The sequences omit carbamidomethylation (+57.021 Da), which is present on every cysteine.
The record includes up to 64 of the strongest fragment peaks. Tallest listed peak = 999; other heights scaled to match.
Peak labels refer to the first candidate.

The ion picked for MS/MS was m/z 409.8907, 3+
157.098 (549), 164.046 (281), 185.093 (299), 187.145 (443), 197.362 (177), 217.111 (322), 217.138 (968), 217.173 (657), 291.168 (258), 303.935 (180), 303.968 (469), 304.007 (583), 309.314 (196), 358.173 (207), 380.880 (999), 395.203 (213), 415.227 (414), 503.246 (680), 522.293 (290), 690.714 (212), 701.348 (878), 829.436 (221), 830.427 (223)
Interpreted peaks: y3 +GSK = 291.168 | y5 +PD = 503.246 | y7 +PT = 701.348 | y8 +K = 829.436 | y8++ = 415.227 | y10++ +TI = 522.293 | y11+++ +P = 380.880 | b2 +SP = 185.093 | a2 = 157.098
Proposed sequence: SPTIKPTPDGSK [probable, 90%]
Modifications: none
Chemical formula: C53H90N14O19
Theoretical neutral mass: 1226.6507 Da
Precursor mass error: -0.3 ppm
Share of listed intensity explained: 47%
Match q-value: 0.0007
Organism: Danio rerio
Residues whose order the peaks leave open: T3-I4, P6-T7, P8-D9, G10-K12

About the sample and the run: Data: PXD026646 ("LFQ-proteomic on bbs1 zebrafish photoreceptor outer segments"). The biological source of the sample is Danio rerio. Sample conditions: material: photoreceptor outer segments (retina); genotype: wild type sibling; time: adult, 5 months; extract: sucrose gradient enriched outer segments. enzyme=trypsin. Peptides were fragmented with HCD and the spectra were recorded on Q Exactive HF.